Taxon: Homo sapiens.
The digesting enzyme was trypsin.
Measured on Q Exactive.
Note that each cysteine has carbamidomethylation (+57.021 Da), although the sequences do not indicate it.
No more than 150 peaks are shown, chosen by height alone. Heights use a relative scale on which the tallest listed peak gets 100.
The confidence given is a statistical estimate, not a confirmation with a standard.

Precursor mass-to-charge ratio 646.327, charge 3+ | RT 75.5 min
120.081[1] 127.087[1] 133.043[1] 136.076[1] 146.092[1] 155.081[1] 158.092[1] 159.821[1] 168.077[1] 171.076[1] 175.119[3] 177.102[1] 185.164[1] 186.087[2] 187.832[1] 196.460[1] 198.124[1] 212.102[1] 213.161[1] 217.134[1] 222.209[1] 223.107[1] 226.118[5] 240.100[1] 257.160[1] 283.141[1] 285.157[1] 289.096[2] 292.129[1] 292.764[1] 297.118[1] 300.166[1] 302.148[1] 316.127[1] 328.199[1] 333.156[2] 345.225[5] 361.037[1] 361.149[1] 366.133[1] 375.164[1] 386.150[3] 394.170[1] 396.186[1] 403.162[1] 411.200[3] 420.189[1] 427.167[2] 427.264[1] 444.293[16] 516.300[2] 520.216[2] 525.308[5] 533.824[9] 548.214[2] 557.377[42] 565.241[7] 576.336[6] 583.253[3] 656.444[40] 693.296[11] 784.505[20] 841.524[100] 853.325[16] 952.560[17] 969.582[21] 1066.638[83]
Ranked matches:
1. QGFSYQCPQGQVIVAVR 0.99
Calculated monoisotopic mass: 1935.9625 Da | Residues the ladder does not order: Q1-G2, Q6-C7, A15-V16
Fragment annotation:
y8 841.524
y10 1066.638
y5 557.377
y6 656.444
y9 969.582
y7 784.505
y9-NH3 952.560
b7-H2O 853.325
y4 444.293
b6-H2O 693.296
y10++ 533.824
b5-H2O 565.241
internal PQ 226.118
y3 345.225
y10-NH3++ 525.308
internal PQGQ 411.200
internal QCP 386.150
b5 583.253
y1 175.119
internal QC 289.096
b3 333.156
b2 186.087
immonium F 120.081
b4-NH3 403.162
b4 420.189
internal YQ 292.129
immonium Y 136.076
y4-NH3 427.264
immonium C(cam) 133.043
internal VI-CO 185.164
b3-NH3 316.127
internal PQG 283.141
internal GQV 285.157
y3-NH3 328.199
y2-NH3 257.160
a2 158.092
b2-H2O 168.077
internal VI 213.161
internal PQ-CO 198.124